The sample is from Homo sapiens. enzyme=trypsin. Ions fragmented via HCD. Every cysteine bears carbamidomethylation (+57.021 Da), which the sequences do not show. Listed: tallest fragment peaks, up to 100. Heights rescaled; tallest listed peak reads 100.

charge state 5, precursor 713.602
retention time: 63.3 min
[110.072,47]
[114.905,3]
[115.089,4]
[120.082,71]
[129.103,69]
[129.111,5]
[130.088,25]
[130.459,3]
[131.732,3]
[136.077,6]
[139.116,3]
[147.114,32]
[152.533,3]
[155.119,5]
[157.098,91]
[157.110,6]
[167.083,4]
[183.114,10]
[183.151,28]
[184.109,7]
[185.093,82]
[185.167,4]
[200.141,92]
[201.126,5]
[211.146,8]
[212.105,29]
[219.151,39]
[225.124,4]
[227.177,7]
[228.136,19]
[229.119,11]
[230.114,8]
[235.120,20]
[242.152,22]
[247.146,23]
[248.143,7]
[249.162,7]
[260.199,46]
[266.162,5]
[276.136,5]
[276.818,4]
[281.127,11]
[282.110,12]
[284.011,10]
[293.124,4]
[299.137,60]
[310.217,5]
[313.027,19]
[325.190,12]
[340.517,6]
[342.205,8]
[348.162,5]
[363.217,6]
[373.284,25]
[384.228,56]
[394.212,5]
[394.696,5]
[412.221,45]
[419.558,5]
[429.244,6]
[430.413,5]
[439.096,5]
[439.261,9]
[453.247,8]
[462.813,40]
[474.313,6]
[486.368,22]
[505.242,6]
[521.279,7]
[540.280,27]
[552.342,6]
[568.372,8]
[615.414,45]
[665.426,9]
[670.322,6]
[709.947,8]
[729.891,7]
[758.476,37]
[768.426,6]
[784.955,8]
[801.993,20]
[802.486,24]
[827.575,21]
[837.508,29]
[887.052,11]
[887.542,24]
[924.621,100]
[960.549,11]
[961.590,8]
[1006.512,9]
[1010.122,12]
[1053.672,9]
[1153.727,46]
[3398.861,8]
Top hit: SPNIQFEAFHVFKVFVASPHKTQPIVEILLK - high
Elemental formula: C171H263N41O42; Taxon: Homo sapiens; Residues whose order the peaks leave open: S1-P2, F6-K13, V14-F15, H20-K21, T22-Q23, I25-V26
Peak assignments:
y8 924.62
internal NI-28 200.14
a2 157.10
b2 185.09
imm. F 120.08
y1-18 129.10
b3 299.14
a4 384.23
imm. H 110.07
y10 1153.73
y2 260.20
b4 412.22
y5 615.41
y8(2+) 462.81
internal VF-28 219.15
y13(2+) 758.48
y1 147.11
internal PN 212.11
y15(2+) 837.51
internal PI-28 183.15
b5 540.28
y1-17 130.09
y3 373.28
internal VF 247.15
internal IQ 242.15
y4 486.37
y7 827.58
internal PH 235.12
y14(2+) 801.99
internal NI 228.14
b3-17 282.11
y18(2+) 1010.12
internal PNI 325.19
b3-18 281.13
y16(2+) 887.05
internal VE 229.12
internal PIVEIL 665.43
internal PIVE 439.26
internal IVE 342.21
internal PNIQ 453.25
internal PI 211.15
y12(2+) 709.95
internal TQ 230.11
internal QF-28 248.14
internal IL 227.18
internal PN-28 184.11
b6-17 670.32
internal PHK 363.22
internal PIVEI 552.34
internal VFKV 474.31
internal PIV 310.22
b4-18 394.21
internal QF 276.14
internal HK 266.16
internal VE-28 201.13
b2-18 167.08